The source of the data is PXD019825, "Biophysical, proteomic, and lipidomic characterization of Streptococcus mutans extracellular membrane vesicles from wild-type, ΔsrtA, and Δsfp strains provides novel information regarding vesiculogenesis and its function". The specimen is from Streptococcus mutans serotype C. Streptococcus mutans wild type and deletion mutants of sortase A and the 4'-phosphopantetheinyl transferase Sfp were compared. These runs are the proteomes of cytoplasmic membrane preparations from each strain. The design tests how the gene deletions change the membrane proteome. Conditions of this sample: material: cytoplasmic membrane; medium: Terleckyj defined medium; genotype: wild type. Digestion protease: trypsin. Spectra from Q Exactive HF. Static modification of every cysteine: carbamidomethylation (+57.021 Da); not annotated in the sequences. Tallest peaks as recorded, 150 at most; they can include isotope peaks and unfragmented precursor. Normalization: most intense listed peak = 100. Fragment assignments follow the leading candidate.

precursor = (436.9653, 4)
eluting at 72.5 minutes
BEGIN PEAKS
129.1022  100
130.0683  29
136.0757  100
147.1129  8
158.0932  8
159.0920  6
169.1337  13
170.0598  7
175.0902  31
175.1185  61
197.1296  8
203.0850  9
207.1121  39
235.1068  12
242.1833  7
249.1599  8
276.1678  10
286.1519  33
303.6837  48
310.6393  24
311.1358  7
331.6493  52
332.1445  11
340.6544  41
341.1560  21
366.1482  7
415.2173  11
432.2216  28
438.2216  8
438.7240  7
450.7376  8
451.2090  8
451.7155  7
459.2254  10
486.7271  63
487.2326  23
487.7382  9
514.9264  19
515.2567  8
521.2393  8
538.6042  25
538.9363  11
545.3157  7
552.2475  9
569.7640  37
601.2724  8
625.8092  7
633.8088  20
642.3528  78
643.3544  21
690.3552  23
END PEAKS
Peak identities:
175.1185	y1 +R
432.2216	y3 +QE
642.3528	y5 +PI
521.2393	y8²⁺ +VFD(ca)
569.7640	y9²⁺ +P
633.8088	y10²⁺ +K
690.3552	y11²⁺ +L
514.9264	y12³⁺ +Y
538.6042	y13³⁺ +A
203.0850	b2 +MA
366.1482	b3 +Y
552.2475	b9²⁺
158.0932	y1-NH3
286.1519	y2-H2O
175.0902	a2
169.1337	int(PV-CO)
197.1296	int(PV)
207.1121	int(AY-CO)
235.1068	int(AY)
136.0757	imm(Y)
515.2567	y12³⁺ 13C
538.9363	y13³⁺ 13C
643.3544	y5 13C
Interpretation: MAYLKPVFDPIQER plus a calcium ion in place of two protons (+37.947 Da), site not determined [90%]
Observed mass: 1743.832 Da